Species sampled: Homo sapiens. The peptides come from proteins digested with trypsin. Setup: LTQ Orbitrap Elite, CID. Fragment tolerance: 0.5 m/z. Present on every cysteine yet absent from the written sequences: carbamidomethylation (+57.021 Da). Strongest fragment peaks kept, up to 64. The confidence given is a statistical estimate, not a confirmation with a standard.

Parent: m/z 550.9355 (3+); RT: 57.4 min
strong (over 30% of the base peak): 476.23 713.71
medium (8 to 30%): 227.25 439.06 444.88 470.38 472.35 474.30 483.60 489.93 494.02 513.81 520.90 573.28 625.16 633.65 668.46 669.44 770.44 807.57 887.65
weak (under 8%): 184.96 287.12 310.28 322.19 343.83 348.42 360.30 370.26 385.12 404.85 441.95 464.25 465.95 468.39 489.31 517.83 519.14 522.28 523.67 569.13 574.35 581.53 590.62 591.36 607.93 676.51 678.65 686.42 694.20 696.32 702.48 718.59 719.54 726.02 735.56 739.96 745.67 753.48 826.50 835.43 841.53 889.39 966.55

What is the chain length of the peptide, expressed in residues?
It contains 15 residues.

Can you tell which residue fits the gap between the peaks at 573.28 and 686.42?
Gap of 113.14 observed, consistent with residue mass 113.08 for leucine or isoleucine (L/I).

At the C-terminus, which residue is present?
Histidine [H].

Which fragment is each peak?
385.12 [y3 +DNH] | 472.35 [y4 +S] | 573.28 [y5 +T] | 686.42 [y6 +L] | 702.48 [y13++] | 807.57 [b7] | 483.60 [b9++ +SA] | 590.62 [b11++ +LT] | 668.46 [y6-H2O] | 669.44 [y6-NH3] | 470.38 [y9-H2O++] | 464.25 [b4-H2O] | 676.51 [b6-H2O] | 439.06 [b8-H2O++] | 474.30 [b9-H2O++] | 625.16 [b12-H2O++] | 574.35 [y5 13C]

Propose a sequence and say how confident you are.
{"CSPHLVLSALTSDNH": "near certain"}

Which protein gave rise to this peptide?
Hemopexin (HPX, P02790), residues 257 to 271.

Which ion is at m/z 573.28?
The annotation at m/z 573.28 is y5, which stands for the last 5 residues (TSDNH), charge 1+.

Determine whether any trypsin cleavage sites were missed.
There are none.

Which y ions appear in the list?
y3, y4, y5, y6 and y13.